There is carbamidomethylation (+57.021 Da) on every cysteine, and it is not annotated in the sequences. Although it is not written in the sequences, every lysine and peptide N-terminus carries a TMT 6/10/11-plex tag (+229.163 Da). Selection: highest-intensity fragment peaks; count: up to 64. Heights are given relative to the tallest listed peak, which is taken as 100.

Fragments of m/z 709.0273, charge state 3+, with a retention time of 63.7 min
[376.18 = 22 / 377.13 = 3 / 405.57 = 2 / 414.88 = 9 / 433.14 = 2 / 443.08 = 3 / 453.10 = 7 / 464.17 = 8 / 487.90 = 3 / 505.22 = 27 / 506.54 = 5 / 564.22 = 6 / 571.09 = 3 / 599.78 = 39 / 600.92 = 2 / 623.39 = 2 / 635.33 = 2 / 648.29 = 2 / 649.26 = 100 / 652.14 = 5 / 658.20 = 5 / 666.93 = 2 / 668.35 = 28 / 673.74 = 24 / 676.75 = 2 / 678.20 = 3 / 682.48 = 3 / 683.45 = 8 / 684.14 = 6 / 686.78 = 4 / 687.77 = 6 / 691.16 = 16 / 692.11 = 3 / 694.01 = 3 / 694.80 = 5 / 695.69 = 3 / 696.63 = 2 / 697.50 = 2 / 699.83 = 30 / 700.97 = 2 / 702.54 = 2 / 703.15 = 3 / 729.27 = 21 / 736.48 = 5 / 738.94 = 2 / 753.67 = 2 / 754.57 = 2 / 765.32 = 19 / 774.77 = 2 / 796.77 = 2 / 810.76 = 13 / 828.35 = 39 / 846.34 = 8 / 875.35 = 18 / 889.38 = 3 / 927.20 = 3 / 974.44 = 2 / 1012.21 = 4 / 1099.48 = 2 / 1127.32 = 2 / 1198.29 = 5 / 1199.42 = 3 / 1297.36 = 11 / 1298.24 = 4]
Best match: QQYSYIDAVCYEK (99%)
Chemical formula: C90[13C]8H147N19[15N]2O29S; Theoretical neutral mass: 2124.0603 Da; Precursor error: -0.1 ppm; Matched intensity: 56%; Bonds covered: 6 of 12; From protein: Volume-regulated anion channel subunit LRRC8B (Lrrc8b, Q5DU41); Location: 100-112; Taxon: Mus musculus; Observed mass: 2124.060 Da; Order not fixed by the main ion series: Q1-D7
Fragment assignments: 376.18: y1 | 377.13: y1 isotope | 414.88: y4²⁺ | 464.17: y5²⁺ | 505.22: y2 | 564.22: b7²⁺ | 599.78: b8²⁺ | 649.26: b3 or b9²⁺ | 668.35: y3 | 729.27: b10²⁺ | 810.76: b11²⁺ | 828.35: y4 | 875.35: b12²⁺ or y12-H2O²⁺

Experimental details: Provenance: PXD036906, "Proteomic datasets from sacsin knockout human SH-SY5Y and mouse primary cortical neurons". Sample source (organism): Mus musculus. The protease used was trypsin. Fragmentation by CID. Fragment m/z values are accurate only to about 0.5.